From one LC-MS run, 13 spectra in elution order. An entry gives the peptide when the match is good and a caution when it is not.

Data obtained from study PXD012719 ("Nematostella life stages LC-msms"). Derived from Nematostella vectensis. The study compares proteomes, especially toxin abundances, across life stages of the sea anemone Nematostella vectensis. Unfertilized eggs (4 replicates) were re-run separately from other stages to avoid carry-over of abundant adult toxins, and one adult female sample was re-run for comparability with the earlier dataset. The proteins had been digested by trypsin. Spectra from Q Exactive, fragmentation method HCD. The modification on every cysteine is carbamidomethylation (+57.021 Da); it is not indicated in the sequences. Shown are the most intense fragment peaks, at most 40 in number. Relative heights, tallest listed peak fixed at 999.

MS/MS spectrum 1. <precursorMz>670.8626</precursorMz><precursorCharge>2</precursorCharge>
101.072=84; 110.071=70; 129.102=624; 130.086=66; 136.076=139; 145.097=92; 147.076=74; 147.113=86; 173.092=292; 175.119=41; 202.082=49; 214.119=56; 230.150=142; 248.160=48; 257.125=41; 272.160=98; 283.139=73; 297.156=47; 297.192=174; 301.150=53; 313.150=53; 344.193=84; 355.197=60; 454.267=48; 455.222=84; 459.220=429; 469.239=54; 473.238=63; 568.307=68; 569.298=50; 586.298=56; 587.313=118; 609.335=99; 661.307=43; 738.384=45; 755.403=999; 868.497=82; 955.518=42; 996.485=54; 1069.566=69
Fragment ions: 755.403 [y7]; 459.220 [y4]; 173.092 [b2]; 297.192 [internal-PAK]; 587.313 [y5]; 609.335 [internal-PAKPSQ]; 272.160 [b3]; 145.097 [a2]; 455.222 [b5-H2O]; 101.072 [imm Q]; 868.497 [y8]; 147.076 [y1]; 283.139 [internal-VNS-H2O]; 1069.566 [y10]; 568.307 [b6-H2O]; 473.238 [b5]; 214.119 [internal-VN]; 313.150 [internal-PSQ]; 301.150 [internal-VNS]; 569.298 [b6-NH3]; 202.082 [internal-NS]; 738.384 [y7-NH3]; 955.518 [y9]; 257.125 [y2-H2O]
Best hit: TAVNSIPAKPSQQ
Certainty: 99%
Calculated mass: 1339.7096 Da; Precursor error: +0.8 ppm; Observed mass: 1339.711 Da; Residues the ladder does not order: T1-A2, P7-A8, P10-Q12

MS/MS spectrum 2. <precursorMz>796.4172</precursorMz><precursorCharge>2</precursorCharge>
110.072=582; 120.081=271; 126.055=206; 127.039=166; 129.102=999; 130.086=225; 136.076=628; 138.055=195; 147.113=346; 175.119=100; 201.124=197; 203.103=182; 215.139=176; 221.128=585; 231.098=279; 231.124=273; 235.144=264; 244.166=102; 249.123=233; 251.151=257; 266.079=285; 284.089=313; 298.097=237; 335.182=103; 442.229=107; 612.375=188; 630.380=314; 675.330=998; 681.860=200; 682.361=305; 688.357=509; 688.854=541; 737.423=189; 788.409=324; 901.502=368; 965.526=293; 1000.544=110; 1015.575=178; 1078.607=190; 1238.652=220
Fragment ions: 129.102 [y1-H2O]; 136.076 [imm Y]; 110.072 [imm H]; 688.854 [y12++ isotope]; 688.357 [y12++]; 147.113 [y1]; 965.526 [y9]; 130.086 [y1-NH3]; 1238.652 [y11]; 1078.607 [y10]; 737.423 [y7]; 335.182 [b3-H2O]
Best hit: SKHCILDVSGYAIK selected as M+1
Certainty: 90%
Calculated mass: 1589.8236 Da; Observed mass: 1590.820 Da (M+1 peak); Residues the ladder does not order: S1-K2, L6-D7, V8-I13

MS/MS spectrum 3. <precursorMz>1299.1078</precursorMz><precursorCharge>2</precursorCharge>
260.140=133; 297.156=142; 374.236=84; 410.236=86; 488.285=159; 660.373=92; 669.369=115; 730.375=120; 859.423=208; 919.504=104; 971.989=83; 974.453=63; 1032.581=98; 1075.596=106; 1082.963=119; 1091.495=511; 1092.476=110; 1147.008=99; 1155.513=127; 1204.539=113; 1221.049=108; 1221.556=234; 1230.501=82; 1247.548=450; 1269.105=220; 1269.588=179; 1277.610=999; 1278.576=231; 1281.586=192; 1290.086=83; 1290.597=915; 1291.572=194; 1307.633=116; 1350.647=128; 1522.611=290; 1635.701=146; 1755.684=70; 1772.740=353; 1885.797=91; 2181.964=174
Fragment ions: 1290.597 [prec-NH3++]; 1091.495 [y19++]; 1247.548 [y11]; 1772.740 [y15]; 1522.611 [y13]; 1221.556 [y21++ isotope]; 859.423 [y7]; 2181.964 [y19]; 488.285 [y4]; 1635.701 [y14]; 297.156 [internal-PAQ]; 260.140 [a2]; 1350.647 [b11]; 1155.513 [y20++]; 730.375 [y6]; 1082.963 [y19-NH3++]; 1221.049 [y21++]; 1075.596 [b9]; 1147.008 [y20-NH3++]; 1885.797 [y16]; 410.236 [internal-PAQI]; 374.236 [y3]; 1290.086 [prec-H2O++]; 1230.501 [y11-NH3]; 1755.684 [y15-NH3]; 974.453 [y8]
Best hit: (+43.01)-LMKPAQIHICDGSEDENQNNIK
Certainty: 70%
Observed mass: 2596.201 Da

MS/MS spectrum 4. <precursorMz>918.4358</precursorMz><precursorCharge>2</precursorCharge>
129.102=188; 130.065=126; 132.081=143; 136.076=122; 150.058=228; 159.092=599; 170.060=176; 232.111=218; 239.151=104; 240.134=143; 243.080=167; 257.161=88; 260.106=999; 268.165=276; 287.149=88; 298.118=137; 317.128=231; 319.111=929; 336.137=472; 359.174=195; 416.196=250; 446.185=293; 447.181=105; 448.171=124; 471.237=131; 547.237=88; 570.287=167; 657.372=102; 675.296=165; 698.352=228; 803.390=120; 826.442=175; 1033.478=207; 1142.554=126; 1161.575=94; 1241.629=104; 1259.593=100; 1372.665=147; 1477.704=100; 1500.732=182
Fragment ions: 260.106 [b2]; 159.092 [imm W]; 336.137 [y2]; 446.185 [y3-H2O]; 416.196 [b4]; 317.128 [internal-CVG]; 150.058 [y1]; 232.111 [a2]; 1033.478 [y9]; 359.174 [b3]; 1500.732 [b14]; 570.287 [internal-PGTSNI]; 675.296 [b6]; 1372.665 [b13]; 448.171 [internal-CVGM]; 803.390 [b7]; 1259.593 [b12]; 1477.704 [y13]; 1161.575 [y10]; 547.237 [b5]; 257.161 [internal-QK]
Best hit: VCVGMQKPGTSNIQWM
Certainty: 99%
Calculated mass: 1834.8528 Da; Precursor error: +2.3 ppm; Observed mass: 1834.857 Da; Residues the ladder does not order: V1-C2, P8-N12

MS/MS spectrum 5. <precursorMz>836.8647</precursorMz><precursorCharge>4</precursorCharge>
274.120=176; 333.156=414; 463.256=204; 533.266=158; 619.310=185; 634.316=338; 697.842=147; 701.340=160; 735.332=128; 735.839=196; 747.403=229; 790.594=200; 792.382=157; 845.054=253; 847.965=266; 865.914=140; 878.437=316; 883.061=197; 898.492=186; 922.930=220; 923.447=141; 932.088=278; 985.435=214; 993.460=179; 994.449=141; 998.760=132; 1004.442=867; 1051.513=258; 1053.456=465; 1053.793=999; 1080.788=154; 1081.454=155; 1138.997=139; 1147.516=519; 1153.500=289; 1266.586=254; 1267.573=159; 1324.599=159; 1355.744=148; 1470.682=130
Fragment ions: 1053.793 [y27+++ isotope]; 1004.442 [y26+++]; 1053.456 [y27+++]; 333.156 [b3]; 634.316 [y6]; 878.437 [y8]; 1153.500 [y10]; 932.088 [y24+++]; 1051.513 [y18++]; 1266.586 [y11]; 747.403 [y7]; 985.435 [y25+++]; 883.061 [y23+++]; 993.460 [y9]; 274.120 [internal-LC]; 701.340 [y18+++]; 533.266 [y5]; 697.842 [y12++]
Best hit: NAFGCFDEEGDGRIHEDKLCDMLTSVGDR selected as M+1
Certainty: 95%
Calculated mass: 3342.4340 Da; Observed mass: 3343.430 Da (M+1 peak); Residues the ladder does not order: N1-A2, D7-D11, G12-D17, S25-R29

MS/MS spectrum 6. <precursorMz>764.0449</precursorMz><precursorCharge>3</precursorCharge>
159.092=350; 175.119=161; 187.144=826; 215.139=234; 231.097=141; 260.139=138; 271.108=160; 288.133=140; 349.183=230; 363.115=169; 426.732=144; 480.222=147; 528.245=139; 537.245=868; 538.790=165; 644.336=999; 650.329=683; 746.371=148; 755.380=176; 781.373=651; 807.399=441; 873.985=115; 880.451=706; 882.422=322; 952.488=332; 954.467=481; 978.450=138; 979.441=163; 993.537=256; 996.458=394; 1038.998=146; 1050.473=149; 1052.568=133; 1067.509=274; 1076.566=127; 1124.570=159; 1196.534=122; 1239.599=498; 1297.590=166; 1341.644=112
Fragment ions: 537.245 [y5]; 187.144 [internal-LT-CO]; 880.451 [b8]; 650.329 [y6]; 996.458 [y9]; 882.422 [y8]; 1067.509 [y10]; 993.537 [b9]; 215.139 [internal-LT]; 349.183 [y3]; 755.380 [b14++]; 1297.590 [y12]; 538.790 [b10-H2O++]; 979.441 [y9-NH3]; 175.119 [y1]; 1050.473 [y10-NH3]; 746.371 [b14-H2O++]; 480.222 [y4]; 231.097 [internal-TE]; 978.450 [y9-H2O]; 1076.566 [b10-H2O]; 1196.534 [y11]
Best hit: LLEHSSNVLTEANTMLGMSSR
Certainty: 75%
Observed mass: 2289.113 Da

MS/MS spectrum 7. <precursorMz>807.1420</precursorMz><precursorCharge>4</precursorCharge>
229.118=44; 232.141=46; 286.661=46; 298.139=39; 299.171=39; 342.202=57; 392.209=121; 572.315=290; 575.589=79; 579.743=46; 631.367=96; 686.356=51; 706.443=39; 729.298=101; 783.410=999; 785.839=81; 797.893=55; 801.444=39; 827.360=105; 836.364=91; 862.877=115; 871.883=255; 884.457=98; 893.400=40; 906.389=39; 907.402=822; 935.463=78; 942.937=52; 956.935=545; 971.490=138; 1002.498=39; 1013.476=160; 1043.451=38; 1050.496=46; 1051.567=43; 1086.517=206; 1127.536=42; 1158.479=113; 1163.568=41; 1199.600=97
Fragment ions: 783.410 [y8]; 907.402 [b17++]; 956.935 [b18++]; 572.315 [y6]; 871.883 [b16++]; 1086.517 [y11]; 1013.476 [b19++]; 971.490 [y10]; 392.209 [y8++]; 862.877 [b16-H2O++]; 1158.479 [b10]; 827.360 [b15-H2O++]; 729.298 [b13++]; 884.457 [y9]; 1199.600 [y12]; 836.364 [b15++]; 785.839 [b14++]; 342.202 [internal-ILD]; 686.356 [y7]; 232.141 [y2]; 579.743 [b10++]; 286.661 [y6++]; 229.118 [internal-DI]; 1127.536 [b21++]; 906.389 [b8]; 1043.451 [b9]
Best hit: YDDGDRIAHDPSDITAAVILDSTPNPGSVGR selected as M+1
Certainty: 99%
Calculated mass: 3223.5382 Da; Observed mass: 3224.539 Da (M+1 peak); Residues the ladder does not order: Y1-A8, P11-D13, P26-V29, G30-R31

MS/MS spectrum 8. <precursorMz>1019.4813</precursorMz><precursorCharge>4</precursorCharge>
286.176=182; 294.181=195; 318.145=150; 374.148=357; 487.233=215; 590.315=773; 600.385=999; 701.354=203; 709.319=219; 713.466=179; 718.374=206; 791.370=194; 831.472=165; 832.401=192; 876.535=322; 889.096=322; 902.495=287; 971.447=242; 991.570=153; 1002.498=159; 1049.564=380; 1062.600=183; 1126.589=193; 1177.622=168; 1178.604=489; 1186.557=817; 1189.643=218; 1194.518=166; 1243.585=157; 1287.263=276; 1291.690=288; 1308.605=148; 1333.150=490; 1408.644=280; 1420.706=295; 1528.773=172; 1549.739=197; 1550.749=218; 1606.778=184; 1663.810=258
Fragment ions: 600.385 [y5]; 1186.557 [y21++]; 1333.150 [y24++]; 876.535 [y7]; 889.096 [y24+++]; 1420.706 [y12]; 1408.644 [b13]; 1663.810 [y15]; 971.447 [y17++]; 709.319 [internal-PGYLYD]; 294.181 [internal-PPV]; 791.370 [y21+++]; 832.401 [y15++]; 1606.778 [y14]; 1062.600 [y9]; 713.466 [y6]; 1177.622 [y10]; 991.570 [y8]; 318.145 [internal-PGY]
Best hit: TLMCSDGVTVDKTPPVPGYLYDGADDQDADYLPSLKR selected as M+2
Certainty: 90%
Calculated mass: 4071.9082 Da; Observed mass: 4073.896 Da (M+2 peak); Residues the ladder does not order: T1-T13, P14-V16, P17-L20, Y21-D22, A24-D25, D26-Q27, P33-R37

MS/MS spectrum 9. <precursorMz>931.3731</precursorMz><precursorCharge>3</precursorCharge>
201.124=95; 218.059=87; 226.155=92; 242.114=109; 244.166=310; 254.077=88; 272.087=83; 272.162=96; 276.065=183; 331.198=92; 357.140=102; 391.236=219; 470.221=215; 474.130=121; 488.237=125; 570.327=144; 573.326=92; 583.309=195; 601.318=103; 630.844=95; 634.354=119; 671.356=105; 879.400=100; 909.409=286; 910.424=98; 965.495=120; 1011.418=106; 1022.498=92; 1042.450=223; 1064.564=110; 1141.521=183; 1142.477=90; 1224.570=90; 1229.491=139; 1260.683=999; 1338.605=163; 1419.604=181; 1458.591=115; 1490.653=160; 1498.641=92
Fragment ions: 244.166 [y2]; 909.409 [y8]; 391.236 [y3]; 276.065 [b2]; 1338.605 [y13]; 474.130 [b4-H2O]; 634.354 [y6]; 272.162 [internal-GLT]; 1022.498 [y9]; 1498.641 [y14]; 226.155 [y2-H2O]; 1224.570 [y11]
Best hit: DCSEPLCCGLTCGGSDICDSGVFPK selected as M+1
Certainty: 90%
Calculated mass: 2790.1064 Da; Observed mass: 2791.097 Da (M+1 peak); Residues the ladder does not order: D1-C2, S3-T11, S15-D16, C18-D19, S20-V22, P24-K25

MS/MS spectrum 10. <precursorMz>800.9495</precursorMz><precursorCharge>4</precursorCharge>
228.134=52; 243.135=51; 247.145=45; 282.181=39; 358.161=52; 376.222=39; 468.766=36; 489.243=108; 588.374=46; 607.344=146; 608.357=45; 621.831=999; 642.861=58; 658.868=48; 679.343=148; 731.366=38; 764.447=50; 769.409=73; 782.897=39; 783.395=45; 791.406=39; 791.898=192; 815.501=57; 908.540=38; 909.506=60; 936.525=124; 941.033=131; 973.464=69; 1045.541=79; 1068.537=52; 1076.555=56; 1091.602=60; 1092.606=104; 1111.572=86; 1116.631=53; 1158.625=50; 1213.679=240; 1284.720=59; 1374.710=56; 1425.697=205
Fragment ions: 1213.679 [y12]; 607.344 [y12++]; 936.525 [b10]; 1284.720 [y13]; 642.861 [y13++]; 815.501 [y8]; 1116.631 [y11]; 764.447 [b8]; 1158.625 [y24-H2O++]; 658.868 [b14-H2O++]; 588.374 [y6]; 608.357 [b6]; 376.222 [y4]; 282.181 [internal-PIA]; 908.540 [a10]; 468.766 [b10++]
Best hit: GRPLPSGVTAPSTILAADPIAPSDVNLVISAAK selected as M+2
Certainty: 90%
Calculated mass: 3197.7660 Da; Observed mass: 3199.769 Da (M+2 peak); Residues the ladder does not order: G1-S6, G7-V8, T9-A10, P11-I20, S23-V25, N26-L27, V28-I29, S30-K33

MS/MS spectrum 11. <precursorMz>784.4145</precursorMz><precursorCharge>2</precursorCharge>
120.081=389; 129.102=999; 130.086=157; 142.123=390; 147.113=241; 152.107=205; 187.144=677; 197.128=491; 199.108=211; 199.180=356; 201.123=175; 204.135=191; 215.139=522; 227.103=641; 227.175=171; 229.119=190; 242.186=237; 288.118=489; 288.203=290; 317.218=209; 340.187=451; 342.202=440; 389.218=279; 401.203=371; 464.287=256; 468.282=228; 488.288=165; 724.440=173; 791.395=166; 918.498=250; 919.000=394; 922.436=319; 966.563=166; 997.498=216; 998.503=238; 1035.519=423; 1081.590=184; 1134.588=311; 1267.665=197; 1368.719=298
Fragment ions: none made
Best hit: unassigned
Observed mass: 1566.814 Da

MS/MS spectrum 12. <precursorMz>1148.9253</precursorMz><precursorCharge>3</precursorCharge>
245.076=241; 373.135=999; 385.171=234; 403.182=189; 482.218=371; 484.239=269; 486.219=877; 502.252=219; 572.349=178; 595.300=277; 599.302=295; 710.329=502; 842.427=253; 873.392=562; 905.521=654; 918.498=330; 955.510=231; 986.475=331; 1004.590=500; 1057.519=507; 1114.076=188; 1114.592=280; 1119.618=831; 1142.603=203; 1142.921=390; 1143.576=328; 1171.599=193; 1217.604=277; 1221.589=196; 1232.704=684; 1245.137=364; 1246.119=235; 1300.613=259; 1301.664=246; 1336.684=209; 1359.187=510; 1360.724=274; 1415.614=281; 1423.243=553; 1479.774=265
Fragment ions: 373.135 [b3]; 486.219 [b4]; 1119.618 [y10]; 1232.704 [y11]; 905.521 [y8]; 1423.243 [y25++]; 1359.187 [y24++]; 1004.590 [y9]; 1142.921 [prec-NH3+++]; 1245.137 [y22++]; 918.498 [y17++]; 599.302 [b5]; 1217.604 [b10]; 1479.774 [y26++]; 842.427 [b7]; 1301.664 [y23++]; 245.076 [b2]; 955.510 [b8]; 1171.599 [y21++]; 1114.076 [y20++]; 572.349 [y5]
Best hit: DEQLLKDIFDLYDTTGSEKIDVGYLGQVLR selected as M+1
Certainty: 99%
Calculated mass: 3442.7508 Da; Observed mass: 3443.754 Da (M+1 peak); Residues the ladder does not order: D1-E2, L11-D13, T14-K19, G23-L25, G26-R30

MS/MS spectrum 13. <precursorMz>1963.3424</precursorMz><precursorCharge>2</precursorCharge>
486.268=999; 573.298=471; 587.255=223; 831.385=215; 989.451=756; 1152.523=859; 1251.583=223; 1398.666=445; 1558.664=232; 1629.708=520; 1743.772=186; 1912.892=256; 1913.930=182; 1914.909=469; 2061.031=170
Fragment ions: 486.268 [y4]; 1152.523 [y10]; 989.451 [y9]; 1629.708 [y14]; 573.298 [y5]; 1398.666 [y12]; 1912.892 [y17]; 1558.664 [y13]; 1251.583 [y11]; 831.385 [y7]
Best hit: EFFMDSEPCTLDCTMFGLLACFVYGTEESPQNK selected as M+2
Certainty: 90%
Calculated mass: 3922.6545 Da; Observed mass: 3924.670 Da (M+2 peak); Residues the ladder does not order: E1-F16, G17-L19, G25-T26, P30-K33